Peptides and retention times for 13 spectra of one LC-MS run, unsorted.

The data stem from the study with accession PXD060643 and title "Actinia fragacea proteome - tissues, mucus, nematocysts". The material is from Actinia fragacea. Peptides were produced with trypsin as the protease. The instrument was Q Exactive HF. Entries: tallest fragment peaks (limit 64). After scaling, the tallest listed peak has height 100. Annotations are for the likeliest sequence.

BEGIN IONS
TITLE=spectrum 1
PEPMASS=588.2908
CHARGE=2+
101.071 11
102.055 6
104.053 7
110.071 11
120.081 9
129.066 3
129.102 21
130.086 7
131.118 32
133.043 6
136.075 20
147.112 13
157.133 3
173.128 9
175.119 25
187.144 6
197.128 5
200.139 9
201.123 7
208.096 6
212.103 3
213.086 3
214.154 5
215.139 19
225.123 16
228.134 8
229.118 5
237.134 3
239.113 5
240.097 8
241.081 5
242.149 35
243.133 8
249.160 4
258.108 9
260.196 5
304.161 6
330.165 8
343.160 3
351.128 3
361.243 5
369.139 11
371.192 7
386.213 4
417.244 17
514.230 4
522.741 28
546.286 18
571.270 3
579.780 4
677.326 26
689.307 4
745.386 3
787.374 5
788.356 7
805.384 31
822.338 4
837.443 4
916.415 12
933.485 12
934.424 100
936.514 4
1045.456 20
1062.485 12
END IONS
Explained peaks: y1 +R at 175.119; y2 +E at 304.161; y3 +L at 417.244; y4 +E at 546.286; y5 +M at 677.326; y6 +Q at 805.384; y7 +E at 934.424; y8 +Q at 1062.485; b2 +IQ at 242.149; b3 +E at 371.192; y5-H2O++ at 330.165; y6-H2O at 787.374; y6-NH3 at 788.356; y7-H2O at 916.415; y8-NH3 at 1045.456; y8-H2O++ at 522.741; b2-NH3 at 225.123; a2 at 214.154; parent-NH3++ at 579.780; int EL-CO at 215.139; int QE-H2O at 240.097; int EL at 243.133; int QE at 258.108; Imm-Q at 101.071; Imm-E at 102.055; Imm-M at 104.053
Peptide candidates:
#1 IQEQMELER [secure, 99%]
Recorded at 28.6 min

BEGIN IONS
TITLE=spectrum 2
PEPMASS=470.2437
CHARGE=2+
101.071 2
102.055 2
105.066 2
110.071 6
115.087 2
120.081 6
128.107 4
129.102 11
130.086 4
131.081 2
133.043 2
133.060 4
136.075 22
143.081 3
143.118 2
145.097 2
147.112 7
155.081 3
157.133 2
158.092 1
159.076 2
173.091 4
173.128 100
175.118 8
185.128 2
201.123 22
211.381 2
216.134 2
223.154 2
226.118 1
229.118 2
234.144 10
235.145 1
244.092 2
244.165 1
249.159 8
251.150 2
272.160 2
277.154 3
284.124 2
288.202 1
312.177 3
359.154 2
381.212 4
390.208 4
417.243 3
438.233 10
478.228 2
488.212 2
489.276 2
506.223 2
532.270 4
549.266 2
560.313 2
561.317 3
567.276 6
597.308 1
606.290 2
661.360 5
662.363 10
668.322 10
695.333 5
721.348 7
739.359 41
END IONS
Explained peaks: y1 +K at 147.112; y2 +S at 234.144; y3 +F at 381.212; y4 +G at 438.233; y5 +E at 567.276; y6 +T at 668.322; y7 +A at 739.359; b2 +SI at 201.123; b3 +A at 272.160; y1-H2O at 129.102; y1-NH3 at 130.086; y2-H2O at 216.134; y5-H2O at 549.266; y7-H2O at 721.348; a2 at 173.128; a3 at 244.165; int AT-CO at 145.097; int AT-H2O at 155.081; int IA-CO at 157.133; int AT at 173.091; int IA at 185.128; int ATEG at 359.154; Imm-E at 102.055; Imm-F at 120.081; y2 13C at 235.145
Peptide candidates:
#1 SIATEGFSK [secure, 99%]
Another precursor seems to contribute: YLTAVGTGR, 2+, precursor 469.26. Ions: y1 at 175.118; b2 at 277.154; y4 at 390.208; y5 at 489.276; y6 at 560.313; y7 at 661.360
Recorded at 23.7 min

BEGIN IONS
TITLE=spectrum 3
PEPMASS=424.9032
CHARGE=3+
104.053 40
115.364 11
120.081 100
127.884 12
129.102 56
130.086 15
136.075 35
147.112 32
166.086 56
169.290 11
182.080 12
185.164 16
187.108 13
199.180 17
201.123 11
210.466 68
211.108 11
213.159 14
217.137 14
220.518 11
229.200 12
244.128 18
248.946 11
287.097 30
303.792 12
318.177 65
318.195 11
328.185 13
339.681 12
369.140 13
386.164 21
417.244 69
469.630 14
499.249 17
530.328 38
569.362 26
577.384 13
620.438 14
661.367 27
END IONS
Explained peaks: y1 +K at 147.112; y3 +GN at 318.177; y4 +V at 417.244; y5 +L at 530.328; y6 +M at 661.367; b3 +GND at 287.097; b4 +V at 386.164; b5 +I at 499.249; y1-H2O at 129.102; y1-NH3 at 130.086; y2-NH3 at 244.128; b4-NH3 at 369.140; int DVI at 328.185; Imm-M at 104.053
Peptide candidates:
#1 GNDVIIMLVGNK [secure, 99%]
Recorded at 63.6 min

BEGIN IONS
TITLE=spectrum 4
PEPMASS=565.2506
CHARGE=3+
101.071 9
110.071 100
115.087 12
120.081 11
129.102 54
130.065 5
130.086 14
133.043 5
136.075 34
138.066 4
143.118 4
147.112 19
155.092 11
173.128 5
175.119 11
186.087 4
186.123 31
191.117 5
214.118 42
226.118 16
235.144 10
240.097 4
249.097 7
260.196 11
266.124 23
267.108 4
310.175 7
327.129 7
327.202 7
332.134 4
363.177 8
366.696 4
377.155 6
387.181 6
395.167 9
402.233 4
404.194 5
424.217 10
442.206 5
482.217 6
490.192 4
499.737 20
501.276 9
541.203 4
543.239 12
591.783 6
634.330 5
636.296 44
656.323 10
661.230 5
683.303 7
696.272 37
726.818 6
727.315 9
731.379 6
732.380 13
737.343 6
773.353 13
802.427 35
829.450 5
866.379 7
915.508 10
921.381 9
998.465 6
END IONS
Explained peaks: y1 +K at 147.112; y2 +Y at 310.175; y3 +N at 424.217; y5 +PD at 636.296; y6 +H at 773.353; y6++ at 387.181; y8 +PQ at 998.465; y8++ at 499.737; b2 +HQ at 266.124; b3 +E at 395.167; b5 +WD at 696.272; b7 +PQ at 921.381; y1-H2O at 129.102; y1-NH3 at 130.086; y7-H2O++ at 442.206; b2-NH3 at 249.097; b3-H2O at 377.155; int PQ at 226.118; int PDN at 327.129; int PQH at 363.177; int PDNY at 490.192; Imm-Q at 101.071; Imm-H at 110.071; Imm-Y at 136.075
Peptide candidates:
#1 HQEWDPQHPDNYK [secure, 99%]
Recorded at 21.1 min

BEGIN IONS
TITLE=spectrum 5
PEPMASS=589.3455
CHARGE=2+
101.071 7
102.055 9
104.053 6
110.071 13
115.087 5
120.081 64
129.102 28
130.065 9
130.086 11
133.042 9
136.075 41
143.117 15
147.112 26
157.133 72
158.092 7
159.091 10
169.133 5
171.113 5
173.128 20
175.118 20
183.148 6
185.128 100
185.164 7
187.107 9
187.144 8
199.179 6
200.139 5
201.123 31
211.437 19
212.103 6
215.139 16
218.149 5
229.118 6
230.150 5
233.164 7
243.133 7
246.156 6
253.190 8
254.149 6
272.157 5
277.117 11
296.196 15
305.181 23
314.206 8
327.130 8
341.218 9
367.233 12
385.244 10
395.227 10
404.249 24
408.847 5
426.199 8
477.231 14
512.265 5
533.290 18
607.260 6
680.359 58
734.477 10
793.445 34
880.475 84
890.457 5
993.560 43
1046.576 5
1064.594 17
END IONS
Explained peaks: y1 +K at 147.112; y2 +A at 218.149; y3 +S at 305.181; y4 +V at 404.249; y5 +E at 533.290; y6 +F at 680.359; y7 +L at 793.445; y8 +S at 880.475; y9 +L at 993.560; y10 +A at 1064.594; b2 +LA at 185.128; b4 +LS at 385.244; y1-H2O at 129.102; y1-NH3 at 130.086; y2-H2O at 200.139; y2-NH3 at 201.123; y10-H2O at 1046.576; b4-H2O at 367.233; a2 at 157.133; int VS at 187.107; int EV at 229.118; int ALS-H2O at 254.149; int ALS at 272.157; int FE at 277.117; int LSL-H2O at 296.196; int LSL at 314.206; int SLFE at 477.231; Imm-E at 102.055; Imm-F at 120.081
Peptide candidates:
#1 LALSLFEVSAK [secure, 99%]
Recorded at 66.5 min

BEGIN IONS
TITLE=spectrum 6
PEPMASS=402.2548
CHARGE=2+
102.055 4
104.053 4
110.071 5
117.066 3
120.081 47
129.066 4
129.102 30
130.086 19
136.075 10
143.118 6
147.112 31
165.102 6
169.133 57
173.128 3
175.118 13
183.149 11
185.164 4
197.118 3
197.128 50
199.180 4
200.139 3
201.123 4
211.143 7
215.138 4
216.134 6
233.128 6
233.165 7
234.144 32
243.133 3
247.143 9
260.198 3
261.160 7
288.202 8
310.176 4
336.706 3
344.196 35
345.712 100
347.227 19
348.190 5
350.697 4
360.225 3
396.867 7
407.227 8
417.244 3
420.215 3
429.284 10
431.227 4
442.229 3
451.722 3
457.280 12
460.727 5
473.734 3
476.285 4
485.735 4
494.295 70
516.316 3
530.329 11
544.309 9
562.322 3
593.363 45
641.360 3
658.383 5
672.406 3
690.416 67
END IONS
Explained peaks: y1 +K at 147.112; y2 +S at 234.144; y3 +L at 347.227; y4 +F at 494.295; y5 +V at 593.363; y6 +P at 690.416; y6++ at 345.712; b2 +IP at 211.143; b4 +VF at 457.280; y1-H2O at 129.102; y1-NH3 at 130.086; y2-H2O at 216.134; y4-H2O at 476.285; y6-H2O at 672.406; y6-H2O++ at 336.706; a2 at 183.149; a4 at 429.284; int PV-CO at 169.133; int LS-CO at 173.128; int PV at 197.128; int LS at 201.123; int FL-CO at 233.165; int VF at 247.143; int FL at 261.160; int PVF at 344.196; int FLS at 348.190; int VFL at 360.225; int PVFLS at 544.309; Imm-F at 120.081
Peptide candidates:
#1 IPVFLSK [secure, 99%]
Recorded at 43.2 min

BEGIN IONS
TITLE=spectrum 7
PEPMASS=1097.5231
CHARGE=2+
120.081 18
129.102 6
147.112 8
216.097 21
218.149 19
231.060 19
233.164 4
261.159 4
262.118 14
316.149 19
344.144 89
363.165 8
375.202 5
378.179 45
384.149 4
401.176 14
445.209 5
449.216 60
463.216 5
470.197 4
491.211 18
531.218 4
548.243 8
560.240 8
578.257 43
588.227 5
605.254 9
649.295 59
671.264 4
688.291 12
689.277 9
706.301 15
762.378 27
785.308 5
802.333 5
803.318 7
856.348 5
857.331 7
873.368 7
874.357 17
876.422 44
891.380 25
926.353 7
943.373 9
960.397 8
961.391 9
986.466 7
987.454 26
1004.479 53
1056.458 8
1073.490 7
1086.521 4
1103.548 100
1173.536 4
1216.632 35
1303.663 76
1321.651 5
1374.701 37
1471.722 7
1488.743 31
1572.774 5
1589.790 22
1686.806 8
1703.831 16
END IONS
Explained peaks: y1 +K at 147.112; y2 +A at 218.149; y3 +C[Carbamidomethyl] at 378.179; y4 +A at 449.216; y5 +E at 578.257; y6 +A at 649.295; y7 +L at 762.378; y8 +N at 876.422; y9 +Q at 1004.479; y10 +V at 1103.548; y11 +I at 1216.632; y12 +S at 1303.663; y13 +A at 1374.701; y14 +N at 1488.743; y15 +T at 1589.790; y16 +N at 1703.831; b2 +DD at 231.060; b3 +L at 344.144; b4 +F at 491.211; b5 +N at 605.254; b6 +T at 706.301; b8 +NA at 891.380; y1-H2O at 129.102; y9-H2O at 986.466; y9-NH3 at 987.454; y10-NH3 at 1086.521; y14-NH3 at 1471.722; y15-NH3 at 1572.774; y16-NH3 at 1686.806; b5-NH3 at 588.227; b6-H2O at 688.291; b6-NH3 at 689.277; b7-H2O at 802.333; b7-NH3 at 803.318; b8-H2O at 873.368; b8-NH3 at 874.357; b9-H2O at 960.397; b9-NH3 at 961.391; b10-H2O at 1073.490; b11-NH3 at 1173.536; a3 at 316.149; a4 at 463.216; int NT at 216.097; int LF-CO at 233.164; int LF at 261.159; int FN at 262.118; int FNT at 363.165; int LFN at 375.202; int NTNA at 401.176; Imm-F at 120.081
Peptide candidates:
#1 DDLFNTNASIVQNLAEAC[Carbamidomethyl]AK [secure, 99%]
Recorded at 74.8 min

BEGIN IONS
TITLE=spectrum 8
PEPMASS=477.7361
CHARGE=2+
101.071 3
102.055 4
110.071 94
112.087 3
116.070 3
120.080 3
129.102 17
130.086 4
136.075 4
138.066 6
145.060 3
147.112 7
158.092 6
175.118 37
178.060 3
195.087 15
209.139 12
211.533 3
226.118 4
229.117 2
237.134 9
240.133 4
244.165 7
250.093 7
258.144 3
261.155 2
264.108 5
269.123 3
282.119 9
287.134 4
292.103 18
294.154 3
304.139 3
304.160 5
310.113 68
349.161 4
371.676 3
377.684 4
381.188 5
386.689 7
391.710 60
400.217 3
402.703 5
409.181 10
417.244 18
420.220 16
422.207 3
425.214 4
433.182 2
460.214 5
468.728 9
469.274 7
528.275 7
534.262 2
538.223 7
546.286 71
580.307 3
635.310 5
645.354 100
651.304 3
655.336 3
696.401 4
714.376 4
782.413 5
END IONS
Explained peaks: y1 +R at 175.118; y2 +E at 304.160; y3 +L at 417.244; y4 +E at 546.286; y5 +V at 645.354; y6 +H at 782.413; y6++ at 391.710; y7++ +G at 420.220; b3 +DGH at 310.113; b4 +V at 409.181; b5 +E at 538.223; b6 +L at 651.304; y1-NH3 at 158.092; y2-NH3 at 287.134; y3-NH3 at 400.217; y4-H2O at 528.275; b3-H2O at 292.103; a2 at 145.060; a3 at 282.119; a4 at 381.188; parent-H2O++ at 468.728; int GH at 195.087; int HV-CO at 209.139; int VE at 229.117; int HV at 237.134; int GHV at 294.154; Imm-E at 102.055; Imm-H at 110.071; Imm-R-NH3 at 112.087
Peptide candidates:
#1 DGHVELER [secure, 99%]
Recorded at 13.5 min

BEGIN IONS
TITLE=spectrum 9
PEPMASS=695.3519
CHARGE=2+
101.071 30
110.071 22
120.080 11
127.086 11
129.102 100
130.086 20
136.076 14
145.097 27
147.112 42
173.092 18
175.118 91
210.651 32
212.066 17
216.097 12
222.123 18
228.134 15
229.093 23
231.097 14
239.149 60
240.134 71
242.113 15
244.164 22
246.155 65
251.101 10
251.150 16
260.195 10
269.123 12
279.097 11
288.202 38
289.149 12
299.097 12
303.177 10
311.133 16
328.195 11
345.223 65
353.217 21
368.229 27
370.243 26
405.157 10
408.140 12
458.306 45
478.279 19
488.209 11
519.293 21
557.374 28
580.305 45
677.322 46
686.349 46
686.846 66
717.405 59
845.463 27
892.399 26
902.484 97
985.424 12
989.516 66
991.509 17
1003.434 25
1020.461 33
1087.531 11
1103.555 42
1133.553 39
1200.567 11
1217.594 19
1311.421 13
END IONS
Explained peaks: y1 +R at 175.118; y2 +A at 246.155; y3 +V at 345.223; y4 +I at 458.306; y5 +V at 557.374; y6 +C[Carbamidomethyl] at 717.405; y7 +Q at 845.463; y8 +G at 902.484; y9 +S at 989.516; y10 +N at 1103.555; y11 +N at 1217.594; b2 +AT at 173.092; b5 +NNS at 488.209; y3-NH3 at 328.195; y11-NH3 at 1200.567; b3-H2O at 269.123; a2 at 145.097; int TN at 216.097; int NN at 229.093; Imm-Q at 101.071
Peptide candidates:
#1 ATNNSGQC[Carbamidomethyl]VIVAR [secure, 99%]
Recorded at 21.0 min

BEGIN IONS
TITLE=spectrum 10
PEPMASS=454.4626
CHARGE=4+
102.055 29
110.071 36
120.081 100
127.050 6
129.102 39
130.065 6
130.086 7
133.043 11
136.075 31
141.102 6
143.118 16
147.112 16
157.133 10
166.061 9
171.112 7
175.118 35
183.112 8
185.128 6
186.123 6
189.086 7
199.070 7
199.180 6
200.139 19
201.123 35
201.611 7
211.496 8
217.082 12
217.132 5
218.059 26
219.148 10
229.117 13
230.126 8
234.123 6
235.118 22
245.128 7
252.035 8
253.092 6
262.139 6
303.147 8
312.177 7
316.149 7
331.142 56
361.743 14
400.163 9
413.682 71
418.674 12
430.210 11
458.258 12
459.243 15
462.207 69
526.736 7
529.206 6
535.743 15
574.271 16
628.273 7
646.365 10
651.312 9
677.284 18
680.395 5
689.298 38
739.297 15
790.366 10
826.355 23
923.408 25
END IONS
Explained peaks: y1 +R at 175.118; y2 +H at 312.177; y3 +F at 459.243; y3++ at 230.126; y4 +D at 574.271; y5 +D at 689.298; y6 +H at 826.355; y6++ at 413.682; y7 +P at 923.408; y7++ at 462.207; y8++ +F at 535.743; b2 +C[Carbamidomethyl]G at 218.059; b3 +L at 331.142; b4 +V at 430.210; y8-H2O++ at 526.736; b6-H2O at 628.273; a1 at 133.043; a3 at 303.147; int GL-CO at 143.118; int GL at 171.112; int SE-CO at 189.086; int SE-H2O at 199.070; int EV-CO at 201.123; int SE at 217.082; int FP-CO at 217.132; int EV at 229.117; int PH at 235.118; int FP at 245.128; int HD at 253.092; int VSE at 316.149; int DFH at 400.163; Imm-E at 102.055; Imm-H at 110.071; Imm-F at 120.081
Peptide candidates:
#1 C[Carbamidomethyl]GLVSEVFPHDDFHR [secure, 99%]
Recorded at 48.0 min

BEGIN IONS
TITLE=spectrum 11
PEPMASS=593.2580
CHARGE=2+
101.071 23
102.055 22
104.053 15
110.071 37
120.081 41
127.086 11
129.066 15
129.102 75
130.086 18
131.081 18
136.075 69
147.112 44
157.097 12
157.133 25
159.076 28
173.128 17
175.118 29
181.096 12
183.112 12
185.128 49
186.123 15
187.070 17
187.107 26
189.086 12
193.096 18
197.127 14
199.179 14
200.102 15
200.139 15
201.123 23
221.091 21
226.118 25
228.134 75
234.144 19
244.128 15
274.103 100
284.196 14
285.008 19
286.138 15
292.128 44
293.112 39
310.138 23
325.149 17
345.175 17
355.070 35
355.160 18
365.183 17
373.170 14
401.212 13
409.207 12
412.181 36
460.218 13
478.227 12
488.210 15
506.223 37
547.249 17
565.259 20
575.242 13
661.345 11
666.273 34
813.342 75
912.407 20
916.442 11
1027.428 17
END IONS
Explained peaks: y1 +K at 147.112; y2 +S at 234.144; y3 +M at 365.183; y6 +GDE at 666.273; y7 +F at 813.342; y8 +V at 912.407; y9 +D at 1027.428; b2 +TG at 159.076; b3 +D at 274.103; b4 +V at 373.170; y1-H2O at 129.102; y1-NH3 at 130.086; b4-H2O at 355.160; a2 at 131.081; a4 at 345.175; Imm-E at 102.055; Imm-M at 104.053; Imm-F at 120.081
Peptide candidates:
#1 TGDVFGDEMSK [secure, 99%]
Recorded at 34.4 min

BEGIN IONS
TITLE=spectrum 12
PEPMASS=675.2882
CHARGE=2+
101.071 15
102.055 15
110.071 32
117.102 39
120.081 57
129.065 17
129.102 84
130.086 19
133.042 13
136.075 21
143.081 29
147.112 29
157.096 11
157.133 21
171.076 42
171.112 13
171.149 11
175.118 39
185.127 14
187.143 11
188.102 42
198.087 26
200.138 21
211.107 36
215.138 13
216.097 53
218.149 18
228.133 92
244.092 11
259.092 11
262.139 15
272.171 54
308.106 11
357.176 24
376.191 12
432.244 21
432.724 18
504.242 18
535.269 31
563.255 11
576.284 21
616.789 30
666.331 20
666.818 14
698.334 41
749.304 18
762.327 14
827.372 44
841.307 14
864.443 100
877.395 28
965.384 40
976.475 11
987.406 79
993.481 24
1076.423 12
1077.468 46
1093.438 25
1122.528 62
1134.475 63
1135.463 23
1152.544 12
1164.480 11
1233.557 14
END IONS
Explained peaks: y1 +K at 147.112; y2 +A at 218.149; y5 +STE at 535.269; y6 +Y at 698.334; y7 +E at 827.372; y8 +C[Carbamidomethyl] at 987.406; y9 +F at 1134.475; b2 +NT at 216.097; y1-H2O at 129.102; y1-NH3 at 130.086; y2-H2O at 200.138; b2-H2O at 198.087; a2 at 188.102; Imm-E at 102.055; Imm-F at 120.081; Imm-C(cam) at 133.042; Imm-Y at 136.075
Peptide candidates:
#1 NTFC[Carbamidomethyl]EYSTEAK [secure, 99%]
Recorded at 25.9 min

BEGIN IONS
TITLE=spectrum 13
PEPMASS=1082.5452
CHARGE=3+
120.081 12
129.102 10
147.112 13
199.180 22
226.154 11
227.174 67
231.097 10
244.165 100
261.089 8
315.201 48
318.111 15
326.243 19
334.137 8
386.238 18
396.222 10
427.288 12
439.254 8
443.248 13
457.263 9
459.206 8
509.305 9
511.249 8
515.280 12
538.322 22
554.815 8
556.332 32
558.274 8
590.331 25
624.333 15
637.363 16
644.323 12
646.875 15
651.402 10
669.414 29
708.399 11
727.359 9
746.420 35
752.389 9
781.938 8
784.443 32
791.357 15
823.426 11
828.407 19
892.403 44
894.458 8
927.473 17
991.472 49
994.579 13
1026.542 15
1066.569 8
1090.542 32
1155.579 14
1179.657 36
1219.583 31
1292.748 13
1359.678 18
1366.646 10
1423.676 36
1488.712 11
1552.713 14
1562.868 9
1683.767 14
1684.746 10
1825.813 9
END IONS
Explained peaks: y1 +K at 147.112; y2 +P at 244.165; y3 +A at 315.201; y4 +A at 386.238; y5 +E at 515.280; y6 +E at 644.323; y7 +M[Oxidation] at 791.357; y8 +T at 892.403; y9 +V at 991.472; y10 +V at 1090.542; y11 +E at 1219.583; y12 +F at 1366.646; y13 +G at 1423.676; y14 +E at 1552.713; y15 +M at 1683.767; y17 +AA at 1825.813; b2 +IL at 227.174; b3 +V at 326.243; b4 +T at 427.288; b5 +E at 556.332; b6 +I at 669.414; b7 +D at 784.443; b9 +PI at 994.579; b11 +NA at 1179.657; b12 +L at 1292.748; b15 +QAA at 1562.868; y1-H2O at 129.102; y2-H2O at 226.154; y7-CH4SO at 727.359; y8-CH4SO at 828.407; y9-CH4SO at 927.473; y10-CH4SO at 1026.542; y11-CH4SO at 1155.579; y13-CH4SO at 1359.678; y14-CH4SO at 1488.712; b5-H2O at 538.322; b6-H2O at 651.402; a2 at 199.180; int TE at 231.097; int ME at 261.089; int MEG at 318.111; int EGF at 334.137; int PINA at 396.222; int IDPI at 439.254; int LVTE at 443.248; int TEID at 459.206; int PINAL at 509.305; int PINALQ at 637.363; Imm-F at 120.081
Peptide candidates:
#1 ILVTEIDPINALQAAMEGFEVVTM[Oxidation]EEAAPK [secure, 99%]
Recorded at 79.4 min